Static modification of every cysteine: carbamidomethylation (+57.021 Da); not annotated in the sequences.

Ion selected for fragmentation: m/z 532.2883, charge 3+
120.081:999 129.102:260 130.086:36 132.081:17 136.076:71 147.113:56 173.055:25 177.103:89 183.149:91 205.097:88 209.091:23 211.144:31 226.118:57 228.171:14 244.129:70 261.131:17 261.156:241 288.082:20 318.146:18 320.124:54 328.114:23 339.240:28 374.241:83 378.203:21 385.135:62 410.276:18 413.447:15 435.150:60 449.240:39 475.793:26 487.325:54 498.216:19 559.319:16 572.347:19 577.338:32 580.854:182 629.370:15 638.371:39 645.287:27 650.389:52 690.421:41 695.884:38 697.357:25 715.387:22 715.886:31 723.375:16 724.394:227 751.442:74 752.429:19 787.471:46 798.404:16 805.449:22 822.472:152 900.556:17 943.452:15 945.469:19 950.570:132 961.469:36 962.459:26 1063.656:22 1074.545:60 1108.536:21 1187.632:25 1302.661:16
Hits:
1. FGDDPIKATYLINK: near certain, 99%
Mods: none
Formula: C74H115N17O22
Theoretical neutral mass: 1593.8403 Da
Mass error: +1.8 ppm
Share of listed intensity explained: 86%
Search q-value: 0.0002
Protein match: Pyruvate:ferredoxin oxidoreductase (nifJ, B0MBA7)
Species: Anaerostipes caccae
Neutral mass: 1593.843 Da
Peaks accounted for: 147.113 y1, 261.156 y2, 374.241 y3, 487.325 y4, 650.389 y5, 751.442 y6, 822.472 y7, 950.570 y8, 475.793 y8^2, 1063.656 y9, 580.854 y10^2, 638.371 y11^2, 695.884 y12^2, 724.394 y13^2, 205.097 b2, 320.124 b3, 435.150 b4, 645.287 b6, 945.469 b9, 1108.536 b10, 129.102 y1-H2O, 130.086 y1-NH3, 244.129 y2-NH3, 805.449 y7-NH3, 572.347 y10-NH3^2, 629.370 y11-H2O^2, 715.387 y13-H2O^2, 715.886 y13-NH3^2, 177.103 a2, 173.055 internal-GD, 183.149 internal-PI-CO, 211.144 internal-PI, 288.082 internal-GDD, 328.114 internal-DDP, 339.240 internal-PIK, 378.203 internal-TYL, 385.135 internal-GDDP, 410.276 internal-PIKA, 449.240 internal-ATYL, 120.081 imm. F, 136.076 imm. Y

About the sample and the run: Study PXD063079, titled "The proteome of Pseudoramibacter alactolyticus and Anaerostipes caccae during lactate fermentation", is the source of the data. Organisms in this study: Anaerostipes caccae and Pseudoramibacter alactolyticus. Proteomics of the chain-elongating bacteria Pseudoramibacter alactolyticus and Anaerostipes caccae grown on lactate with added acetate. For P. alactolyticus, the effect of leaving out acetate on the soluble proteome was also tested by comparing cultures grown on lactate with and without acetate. Experimental condition: material: cells; time: mid-exponential phase. Digestion protease: trypsin. Acquisition: HCD on Q Exactive.